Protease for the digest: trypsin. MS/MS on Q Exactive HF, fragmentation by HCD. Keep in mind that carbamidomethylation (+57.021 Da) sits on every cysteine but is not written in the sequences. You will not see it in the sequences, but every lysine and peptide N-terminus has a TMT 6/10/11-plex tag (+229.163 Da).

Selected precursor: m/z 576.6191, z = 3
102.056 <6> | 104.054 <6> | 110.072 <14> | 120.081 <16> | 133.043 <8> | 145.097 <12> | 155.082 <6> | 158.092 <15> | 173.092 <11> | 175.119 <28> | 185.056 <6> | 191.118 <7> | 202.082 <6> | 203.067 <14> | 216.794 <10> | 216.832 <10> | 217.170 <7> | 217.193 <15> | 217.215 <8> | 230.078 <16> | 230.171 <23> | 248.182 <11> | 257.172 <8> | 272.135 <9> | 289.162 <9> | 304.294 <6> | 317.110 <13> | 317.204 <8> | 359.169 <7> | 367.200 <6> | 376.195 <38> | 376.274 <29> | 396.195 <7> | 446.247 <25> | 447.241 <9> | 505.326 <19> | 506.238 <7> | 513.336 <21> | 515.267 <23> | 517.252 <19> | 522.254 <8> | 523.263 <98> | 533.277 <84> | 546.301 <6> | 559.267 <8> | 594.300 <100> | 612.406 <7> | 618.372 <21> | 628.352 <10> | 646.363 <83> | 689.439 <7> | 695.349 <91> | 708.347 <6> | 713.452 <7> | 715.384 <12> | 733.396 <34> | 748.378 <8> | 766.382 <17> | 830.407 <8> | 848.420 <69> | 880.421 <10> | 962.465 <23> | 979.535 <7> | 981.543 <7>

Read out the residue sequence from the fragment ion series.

The 3+ precursor ion, m/z 576.6191, has neutral mass 1726.835 Da.

y ladder from the C-terminus, baseline water + proton = 19.018:
y1 175.119: +156.101 = R
y2 289.162: +114.043 = N
y3 376.195: +87.033 = S
y4 523.263: +147.068 = F
y5 594.300: +71.037 = A
y6 695.349: +101.049 = T
y7 766.382: +71.033 = A
y8 880.421: +114.039 = N
MH+ - last y ion: 847.42 = residues not identified by this step

b ladder (N-terminus first), start = proton (1.007):
b1 317.204: +316.197 = S with the terminal +229.16
b2 446.247: +129.043 = E
b3 533.277: +87.030 = S
b4 646.363: +113.086 = L/I
b5 733.396: +87.033 = S
b6 848.420: +115.024 = D
b7 962.465: +114.045 = N

The assignment is SESLSDNATAFSNR, and calculation gives its mass as 1726.832 Da. The masses do not tell L from I, so that choice is not read from the ladders.

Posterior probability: 99%
Peaks accounted for:
E immonium	102.056
F immonium	120.081
int(AT-CO)	145.097
int(AT-H2O)	155.082
y1-NH3	158.092
int(AT)	173.092
y1	175.119
int(SD-H2O)	185.056
int(SN)	202.082
int(SD)	203.067
int(DN)	230.078
whole tag	230.171
y2-NH3	272.135
y2	289.162
int(SDN)	317.110
b1	317.204
y3-NH3	359.169
y3	376.195
b2	446.247
y4-NH3	506.238
b3-H2O	515.267
y4	523.263
b3	533.277
y5	594.300
b4-H2O	628.352
b4	646.363
y6	695.349
b5-H2O	715.384
b5	733.396
y7-H2O	748.378
y7	766.382
b6-H2O	830.407
b6	848.420
y8	880.421
b7	962.465